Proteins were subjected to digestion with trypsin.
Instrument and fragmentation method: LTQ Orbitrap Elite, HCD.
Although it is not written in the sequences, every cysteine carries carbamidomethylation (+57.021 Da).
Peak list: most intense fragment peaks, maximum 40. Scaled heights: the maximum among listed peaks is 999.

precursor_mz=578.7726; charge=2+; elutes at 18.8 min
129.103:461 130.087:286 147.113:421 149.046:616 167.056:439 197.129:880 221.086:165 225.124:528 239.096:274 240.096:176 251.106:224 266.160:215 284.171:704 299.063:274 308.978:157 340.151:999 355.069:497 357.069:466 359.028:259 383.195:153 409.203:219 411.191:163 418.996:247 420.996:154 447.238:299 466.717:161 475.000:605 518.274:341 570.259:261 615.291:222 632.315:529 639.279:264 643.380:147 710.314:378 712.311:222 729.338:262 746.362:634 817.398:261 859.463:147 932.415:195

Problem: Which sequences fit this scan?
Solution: [Gln->pyro-Glu]-QLDANNAYHK - 99%

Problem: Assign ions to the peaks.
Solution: {"129.103": "y1-H2O", "130.087": "y1-NH3", "147.113": "y1", "197.129": "a2", "225.124": "b2", "284.171": "y2", "340.151": "b3", "383.195": "a4", "409.203": "y7++", "411.191": "b4", "447.238": "y3", "466.717": "y8++", "518.274": "y4", "570.259": "parent-NH3++", "615.291": "y5-NH3", "632.315": "y5", "639.279": "b6", "710.314": "b7", "729.338": "y6-NH3", "746.362": "y6", "817.398": "y7", "932.415": "y8"}